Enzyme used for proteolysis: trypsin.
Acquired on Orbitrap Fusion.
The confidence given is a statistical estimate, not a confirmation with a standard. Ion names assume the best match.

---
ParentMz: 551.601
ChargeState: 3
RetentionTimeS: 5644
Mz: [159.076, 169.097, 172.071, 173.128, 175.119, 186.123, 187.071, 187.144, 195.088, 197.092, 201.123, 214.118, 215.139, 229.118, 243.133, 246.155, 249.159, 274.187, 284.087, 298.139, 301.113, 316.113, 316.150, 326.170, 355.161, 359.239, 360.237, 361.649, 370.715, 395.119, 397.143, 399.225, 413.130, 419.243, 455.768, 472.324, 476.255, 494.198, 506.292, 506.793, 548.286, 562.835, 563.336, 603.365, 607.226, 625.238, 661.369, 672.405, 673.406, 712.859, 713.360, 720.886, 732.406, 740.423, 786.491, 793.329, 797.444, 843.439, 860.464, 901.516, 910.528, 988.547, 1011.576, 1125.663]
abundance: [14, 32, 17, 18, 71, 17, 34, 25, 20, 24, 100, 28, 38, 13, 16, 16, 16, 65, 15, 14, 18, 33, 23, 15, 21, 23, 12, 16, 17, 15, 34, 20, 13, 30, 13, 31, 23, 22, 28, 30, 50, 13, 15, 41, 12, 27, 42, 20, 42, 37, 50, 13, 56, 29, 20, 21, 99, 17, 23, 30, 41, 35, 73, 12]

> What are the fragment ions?
  175.119 y(1)
  419.243 y(3)
  548.286 y(4)
  661.369 y(5)
  732.406 y(6)
  860.464 y(7)
  625.238 b(6)
  361.649 b(7)^2+
  793.329 b(8)
  843.439 y(7)-NH3
  607.226 b(6)-H2O
  397.143 int. HGSD
  494.198 int. PHGSD

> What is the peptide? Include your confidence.
- MPHGSDPAQALEMLR 0.99
Probable second peptide in the scan: VNGEEITLGHMIIAR, charge 3, m/z 551.63; its peaks: b(2) 214.118, y(2) 246.155, y(3) 359.239, y(4) 472.324, y(5) 603.365, y(6) 740.423, y(7) 797.444, y(8) 910.528, y(9) 1011.576